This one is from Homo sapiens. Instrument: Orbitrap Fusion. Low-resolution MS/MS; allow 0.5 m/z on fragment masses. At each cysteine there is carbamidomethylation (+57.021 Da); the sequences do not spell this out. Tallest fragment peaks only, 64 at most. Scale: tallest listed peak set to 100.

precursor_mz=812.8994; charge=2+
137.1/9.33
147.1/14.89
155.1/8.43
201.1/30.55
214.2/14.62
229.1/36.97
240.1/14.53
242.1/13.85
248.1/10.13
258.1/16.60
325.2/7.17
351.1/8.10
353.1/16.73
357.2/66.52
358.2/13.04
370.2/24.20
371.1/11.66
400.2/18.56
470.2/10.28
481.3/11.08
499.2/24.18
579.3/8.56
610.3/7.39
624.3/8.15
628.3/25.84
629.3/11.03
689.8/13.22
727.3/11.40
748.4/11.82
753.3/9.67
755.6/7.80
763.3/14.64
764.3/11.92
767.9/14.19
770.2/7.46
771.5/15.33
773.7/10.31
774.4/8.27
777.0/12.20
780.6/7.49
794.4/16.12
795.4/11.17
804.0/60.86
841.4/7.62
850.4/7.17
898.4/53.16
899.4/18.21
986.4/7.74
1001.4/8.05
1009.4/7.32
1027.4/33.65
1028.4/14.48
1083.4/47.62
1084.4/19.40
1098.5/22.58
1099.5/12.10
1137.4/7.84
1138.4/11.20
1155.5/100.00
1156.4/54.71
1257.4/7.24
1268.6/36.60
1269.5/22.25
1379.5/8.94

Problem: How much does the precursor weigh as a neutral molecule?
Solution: Result 1623.784 Da; calc: (m/z − 1.00728) × 2.

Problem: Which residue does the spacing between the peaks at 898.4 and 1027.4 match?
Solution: They sit 129.0 apart, and that matches glutamate (E) (residue mass 129.0).

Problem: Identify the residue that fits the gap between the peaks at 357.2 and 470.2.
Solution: The gap amounts to 113.0; the matching residue is leucine or isoleucine (L/I) at residue mass 113.1.

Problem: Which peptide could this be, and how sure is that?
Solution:
#1 VEQLGAEGNVEESQK(+8.01) 98%

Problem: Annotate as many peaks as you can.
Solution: 137.1 is y1-H2O, 155.1 is y1, 201.1 is a2, 229.1 is b2, 353.1 is y3-NH3, 357.2 is b3, 358.2 is b3 isotope, 370.2 is y3, 470.2 is b4, 481.3 is y4-H2O, 499.2 is y4, 610.3 is y5-H2O, 628.3 is y5, 629.3 is y5 isotope, 727.3 is y6 or b7, 763.3 is y14++, 804.0 is precursor-H2O++, 841.4 is y7, 898.4 is y8, 899.4 is y8 isotope, 1009.4 is y9-H2O, 1027.4 is y9, 1028.4 is y9 isotope, 1098.5 is y10, 1099.5 is y10 isotope, 1137.4 is y11-H2O, 1155.5 is y11, 1156.4 is y11 isotope, 1268.6 is y12, 1269.5 is y12 isotope

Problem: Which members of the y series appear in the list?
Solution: y1, y3, y4, y5, y7, y8, y9, y10, y11, y12 and y14.

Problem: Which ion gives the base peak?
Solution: The peak at m/z 1155.5 is y11: the last 11 residues (GAEGNVEESQK), charge 1+.

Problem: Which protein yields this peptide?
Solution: Putative RNA-binding protein Luc7-like 2 (LUC7L2, Q9Y383), residues 140 to 154.